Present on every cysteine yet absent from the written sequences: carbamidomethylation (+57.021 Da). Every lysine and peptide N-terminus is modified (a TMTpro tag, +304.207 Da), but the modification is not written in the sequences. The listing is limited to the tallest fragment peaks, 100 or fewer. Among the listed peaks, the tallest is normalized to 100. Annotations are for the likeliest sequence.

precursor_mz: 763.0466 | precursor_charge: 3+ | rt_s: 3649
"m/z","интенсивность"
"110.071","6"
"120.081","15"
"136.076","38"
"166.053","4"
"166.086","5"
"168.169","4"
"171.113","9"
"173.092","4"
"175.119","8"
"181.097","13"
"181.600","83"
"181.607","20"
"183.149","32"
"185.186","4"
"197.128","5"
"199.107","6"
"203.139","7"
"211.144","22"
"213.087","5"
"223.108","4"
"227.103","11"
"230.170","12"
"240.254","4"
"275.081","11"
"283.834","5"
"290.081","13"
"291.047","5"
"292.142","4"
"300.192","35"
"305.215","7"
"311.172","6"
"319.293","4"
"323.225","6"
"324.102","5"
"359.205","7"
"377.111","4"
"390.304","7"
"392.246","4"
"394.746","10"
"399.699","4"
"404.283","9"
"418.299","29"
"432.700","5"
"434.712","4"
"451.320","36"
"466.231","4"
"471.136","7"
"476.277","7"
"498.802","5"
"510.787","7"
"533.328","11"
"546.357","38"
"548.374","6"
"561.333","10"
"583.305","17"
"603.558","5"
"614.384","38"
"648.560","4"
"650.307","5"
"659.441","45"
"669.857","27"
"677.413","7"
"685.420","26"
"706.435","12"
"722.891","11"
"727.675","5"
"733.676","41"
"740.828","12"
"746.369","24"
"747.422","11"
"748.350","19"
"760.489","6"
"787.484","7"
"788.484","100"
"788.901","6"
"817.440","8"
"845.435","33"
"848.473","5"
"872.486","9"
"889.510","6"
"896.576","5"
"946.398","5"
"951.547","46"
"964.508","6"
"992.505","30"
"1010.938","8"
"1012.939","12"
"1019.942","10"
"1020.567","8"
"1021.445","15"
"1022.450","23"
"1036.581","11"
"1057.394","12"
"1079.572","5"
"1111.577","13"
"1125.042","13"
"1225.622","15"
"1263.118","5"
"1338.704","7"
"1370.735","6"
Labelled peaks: 203.139 y2 +LA; 300.192 y3 +P; 418.299 b1 +L; 546.357 b2 +Q; 659.441 b3 +L; 788.484 b4 +E; 951.547 b5 +Y; 1111.577 b6 +C; 1225.622 b7 +N; 1338.704 b8 +L; 390.304 a1; 760.489 a4; 377.111 int. SCE; 136.076 imm(Y); 305.215 tag ion
Peptide call: LQLEYCNLTATSCEPLA [99%]
Modified residues: only the fixed ones | Chemical formula: C92[13C]7H160N22[15N]2O33S2 | Precursor error: -0.7 ppm | Intensity explained: 29% | Protein match: Ribonuclease inhibitor (Rnh1, Q91VI7) | Protein positions: 142-158 | Precursor neutral mass: 2286.118 Da | Specificity: one end was not made by the enzyme

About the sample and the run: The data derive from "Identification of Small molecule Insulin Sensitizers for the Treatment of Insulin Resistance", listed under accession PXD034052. Material from Mus musculus was analysed. The sample: multiplex: pooled TMTpro-16plex channels of mixed experimental conditions. enzyme=trypsin. The measurements used Orbitrap Eclipse as the mass spectrometer and HCD for fragmentation.